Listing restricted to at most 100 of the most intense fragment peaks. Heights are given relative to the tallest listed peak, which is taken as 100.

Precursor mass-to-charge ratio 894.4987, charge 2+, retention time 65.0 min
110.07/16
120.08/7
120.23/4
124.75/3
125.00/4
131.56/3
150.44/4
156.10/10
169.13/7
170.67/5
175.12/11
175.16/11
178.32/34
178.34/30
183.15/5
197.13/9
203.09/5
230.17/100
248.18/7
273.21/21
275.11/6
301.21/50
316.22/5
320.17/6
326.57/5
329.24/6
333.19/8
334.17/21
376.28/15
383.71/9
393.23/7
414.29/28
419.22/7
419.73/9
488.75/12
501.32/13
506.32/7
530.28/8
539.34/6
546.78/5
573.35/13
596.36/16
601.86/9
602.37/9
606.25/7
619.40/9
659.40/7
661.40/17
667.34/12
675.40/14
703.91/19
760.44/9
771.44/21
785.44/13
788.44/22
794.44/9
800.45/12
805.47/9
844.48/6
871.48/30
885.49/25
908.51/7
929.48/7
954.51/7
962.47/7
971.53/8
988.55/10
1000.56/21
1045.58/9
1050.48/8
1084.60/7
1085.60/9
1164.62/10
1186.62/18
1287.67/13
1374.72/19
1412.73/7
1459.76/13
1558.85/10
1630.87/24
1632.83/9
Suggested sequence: [TMT6plex]-ALSTGEK[Lactyl]GFGYK[TMT6plex] (likely)
Neutral mass: 1786.983 Da
Fragment ions: 376.28 y1; 539.34 y2; 596.36 y3; 800.45 y5; 1000.56 y6; 1186.62 y8; 1287.67 y9; 1374.72 y10; 301.21 b1; 414.29 b2; 501.32 b3; 602.37 b4; 659.40 b5; 788.44 b6; 988.55 b7; 1045.58 b8; 1412.73 b11; 971.53 b7-NH3; 273.21 a1; 760.44 a6; 885.49 p-H2O 2+; 120.08 Imm-F; 230.17 cleaved tag

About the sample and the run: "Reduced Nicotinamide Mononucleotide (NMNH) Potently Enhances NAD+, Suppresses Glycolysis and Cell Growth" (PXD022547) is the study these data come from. Derived from Homo sapiens. Sample conditions: material: cultured cells. The peptides come from proteins digested with trypsin. Recorded with HCD fragmentation (instrument: Orbitrap Fusion Lumos).